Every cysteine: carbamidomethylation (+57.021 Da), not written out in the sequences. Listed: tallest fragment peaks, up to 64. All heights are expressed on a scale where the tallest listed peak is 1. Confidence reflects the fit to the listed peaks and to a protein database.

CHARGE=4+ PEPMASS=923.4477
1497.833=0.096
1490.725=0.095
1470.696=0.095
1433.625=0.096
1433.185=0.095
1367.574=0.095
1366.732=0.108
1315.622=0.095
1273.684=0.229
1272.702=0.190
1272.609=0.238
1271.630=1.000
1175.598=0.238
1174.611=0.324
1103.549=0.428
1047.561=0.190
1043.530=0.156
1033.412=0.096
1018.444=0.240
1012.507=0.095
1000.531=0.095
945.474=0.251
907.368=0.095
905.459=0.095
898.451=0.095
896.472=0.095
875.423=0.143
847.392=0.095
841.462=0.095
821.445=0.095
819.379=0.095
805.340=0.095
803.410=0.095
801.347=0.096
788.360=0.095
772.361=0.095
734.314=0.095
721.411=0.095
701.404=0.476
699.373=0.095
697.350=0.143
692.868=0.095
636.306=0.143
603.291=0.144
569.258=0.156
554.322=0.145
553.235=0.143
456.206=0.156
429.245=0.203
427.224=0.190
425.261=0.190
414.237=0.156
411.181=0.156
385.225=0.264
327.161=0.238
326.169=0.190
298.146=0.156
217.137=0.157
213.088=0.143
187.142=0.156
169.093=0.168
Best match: [+42.0106]-STIQNLQSFDPFADATKGDDLLPAGTEDYIHIR [90%]
Modifications: acetylation on the N-terminus | Calculated mass: 3689.7849 Da | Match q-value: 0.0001 | Protein match: Eukaryotic translation initiation factor 1b (EIF1B, O60739) | Position in protein: 2-34 | Residues the ladder does not order: S1-L6, Q7-F9, D10-D20, P23-A24, G25-T26, E27-D28, Y29-I30, H31-R33
Interpreted peaks:
b2-H2O: 213.09
b3-H2O: 326.17
y3: 425.26
int(PAGTE): 456.21
b5-NH3: 569.26
y12(2+): 692.87
b6: 699.37
y5: 701.40
y7: 945.47
b9-H2O: 1043.53
y9: 1103.55
y11: 1271.63
y24(2+): 1315.62
y12-H2O: 1366.73
y13: 1497.83

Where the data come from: Origin (species): Homo sapiens. Deep one-shot shotgun proteome profiling of a human induced pluripotent stem cell line using a two-meter monolithic silica C18 capillary column without prefractionation. Measurements were done in triplicate to build a customized protein database; there are no experimental groups. Sample details: strain: induced pluripotent stem cell line 606A1, passage 46; material: cell lysate. Enzyme: trypsin. MS used: TripleTOF 5600.